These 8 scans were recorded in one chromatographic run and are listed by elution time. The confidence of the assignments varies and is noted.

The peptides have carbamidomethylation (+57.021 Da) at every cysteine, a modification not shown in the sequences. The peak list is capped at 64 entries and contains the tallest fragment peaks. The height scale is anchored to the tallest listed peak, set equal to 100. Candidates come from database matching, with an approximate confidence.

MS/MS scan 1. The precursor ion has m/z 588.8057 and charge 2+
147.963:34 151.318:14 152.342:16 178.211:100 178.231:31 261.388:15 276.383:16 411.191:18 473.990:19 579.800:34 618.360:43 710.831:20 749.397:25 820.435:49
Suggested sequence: QDIAMAK[+114.0429]SAK
Estimated confidence: moderate
Competing matches: QDIAMAKSAK[+114.0429] - very low
Neutral mass: 1175.597 Da
Marked peaks, assuming the first: 411.191 is b4-17, 579.800 is precursor-18^2, 618.360 is y5, 749.397 is y6, 820.435 is y7

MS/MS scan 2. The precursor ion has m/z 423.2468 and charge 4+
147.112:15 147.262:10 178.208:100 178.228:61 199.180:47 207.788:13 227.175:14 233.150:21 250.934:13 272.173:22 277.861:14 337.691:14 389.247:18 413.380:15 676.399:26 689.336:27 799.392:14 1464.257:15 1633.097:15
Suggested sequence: LLYNRPGTVSSLK[+114.0429]K
Estimated confidence: high
Formula: C75H128N22O22 | Calculated mass: 1688.9574 Da | Explained intensity: 25% | Neutral mass: 1688.958 Da
Marked peaks: 147.112 is y1, 199.180 is a2, 227.175 is b2, 389.247 is y2, 676.399 is y5

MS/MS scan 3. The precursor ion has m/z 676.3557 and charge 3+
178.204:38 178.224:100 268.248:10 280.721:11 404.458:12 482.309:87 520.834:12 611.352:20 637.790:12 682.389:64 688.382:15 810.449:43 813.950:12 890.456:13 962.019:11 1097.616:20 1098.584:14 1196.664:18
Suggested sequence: GNTQTSK[+114.0429]VSSLQAEPLPR
Estimated confidence: high
Formula: C84H143N27O31 | Calculated mass: 2026.0443 Da | Explained intensity: 48% | Neutral mass: 2026.045 Da
Marked peaks: 482.309 is y4, 611.352 is y5, 682.389 is y6, 810.449 is y7, 813.950 is y14^2, 1196.664 is y11

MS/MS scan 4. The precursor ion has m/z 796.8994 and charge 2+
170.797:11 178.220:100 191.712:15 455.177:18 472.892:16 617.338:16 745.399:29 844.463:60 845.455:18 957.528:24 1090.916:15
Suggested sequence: EIDDYIVQAK[+114.0429]ER
Estimated confidence: high
Formula: C68H109N19O25 | Calculated mass: 1591.7842 Da | Explained intensity: 38% | Neutral mass: 1591.784 Da
Marked peaks: 455.177 is b4-18, 617.338 is y4, 745.399 is y5, 844.463 is y6

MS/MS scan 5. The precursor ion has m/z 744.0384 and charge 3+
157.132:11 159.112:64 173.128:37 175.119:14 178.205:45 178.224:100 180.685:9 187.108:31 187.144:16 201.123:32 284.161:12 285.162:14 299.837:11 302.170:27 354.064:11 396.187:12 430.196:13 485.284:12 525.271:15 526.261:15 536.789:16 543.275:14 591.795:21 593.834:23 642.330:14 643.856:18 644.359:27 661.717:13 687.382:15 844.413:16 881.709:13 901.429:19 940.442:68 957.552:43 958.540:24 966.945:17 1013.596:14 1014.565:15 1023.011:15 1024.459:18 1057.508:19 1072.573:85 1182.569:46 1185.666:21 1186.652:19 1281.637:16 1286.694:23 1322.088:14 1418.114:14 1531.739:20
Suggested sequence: SVENLGVSYVK[+114.0429]GTEQYQSK
Estimated confidence: high
Formula: C96H152N26O35 | Calculated mass: 2229.0913 Da | Explained intensity: 27% | Neutral mass: 2229.093 Da
Marked peaks: 159.112 is a2, 187.108 is b2, 430.196 is b4, 525.271 is y4, 543.275 is b5, 591.795 is y9^2, 844.413 is y14^2, 940.442 is y8, 1182.569 is y9, 1281.637 is y10, 1531.739 is y12

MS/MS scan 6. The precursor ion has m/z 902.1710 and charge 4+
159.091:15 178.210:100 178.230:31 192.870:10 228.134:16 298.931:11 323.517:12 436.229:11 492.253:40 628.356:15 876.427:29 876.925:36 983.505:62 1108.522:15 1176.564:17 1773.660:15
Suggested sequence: LNVFKNDQDTWDYTNPNLSGQGDPGSNPNK[+114.0429]R
Estimated confidence: low
Neutral mass: 3604.655 Da
Marked peaks: 159.091 is immonium W, 228.134 is b2, 492.253 is y8^2, 628.356 is y4, 876.427 is y16^2, 876.925 is y16^2 13C, 983.505 is y8

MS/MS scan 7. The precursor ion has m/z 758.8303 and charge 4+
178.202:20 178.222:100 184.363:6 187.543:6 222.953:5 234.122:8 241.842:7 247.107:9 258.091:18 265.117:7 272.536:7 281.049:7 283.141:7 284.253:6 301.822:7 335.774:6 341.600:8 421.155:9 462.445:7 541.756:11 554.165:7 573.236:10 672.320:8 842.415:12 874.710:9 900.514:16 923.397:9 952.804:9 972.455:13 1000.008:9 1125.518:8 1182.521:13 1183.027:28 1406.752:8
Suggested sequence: YTFPCPYCPEK[+114.0429]NFDQEGLVEHCK
Estimated confidence: high
Formula: C133H190N34O42S3 | Calculated mass: 3031.2939 Da | Explained intensity: 31% | Neutral mass: 3031.292 Da
Marked peaks: 247.107 is b2-18, 265.117 is b2, 421.155 is int. CPY, 541.756 is y9-17^2, 573.236 is y4, 672.320 is y5, 842.415 is y7, 923.397 is y21^3, 972.455 is y15^2, 1182.521 is y18^2, 1183.027 is y18^2 13C

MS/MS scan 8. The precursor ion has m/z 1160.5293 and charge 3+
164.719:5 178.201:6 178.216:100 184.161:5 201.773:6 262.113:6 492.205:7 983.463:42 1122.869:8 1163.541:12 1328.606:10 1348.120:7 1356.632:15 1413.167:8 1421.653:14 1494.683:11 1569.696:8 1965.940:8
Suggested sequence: [+42.0106]-TFNSFEGSK[+114.0429]TCVPADINKEEEFVEEFNR
Estimated confidence: low
Neutral mass: 3478.566 Da
Marked peaks: 492.205 is b4, 983.463 is y16^2, 1163.541 is y19^2, 1348.120 is y22-17^2, 1356.632 is y22^2, 1494.683 is y24^2, 1569.696 is y12, 1965.940 is y16

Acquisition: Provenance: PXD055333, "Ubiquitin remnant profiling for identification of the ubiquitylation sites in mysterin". Species: Homo sapiens. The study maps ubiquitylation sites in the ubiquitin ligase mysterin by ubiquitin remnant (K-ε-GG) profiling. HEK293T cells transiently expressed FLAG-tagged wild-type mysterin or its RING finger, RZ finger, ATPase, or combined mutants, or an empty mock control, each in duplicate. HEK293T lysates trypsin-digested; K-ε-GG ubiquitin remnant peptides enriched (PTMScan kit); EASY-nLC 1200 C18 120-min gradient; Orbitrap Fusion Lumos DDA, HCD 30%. Conditions of this sample: strain: HEK293T; material: cells; genotype: mysterin ATPase mutant (K2426A/K2775A) overexpression; extract: K-ε-GG ubiquitin remnant peptide enrichment. The protease used was trypsin. Fragmentation by HCD; spectra measured on Orbitrap Fusion Lumos.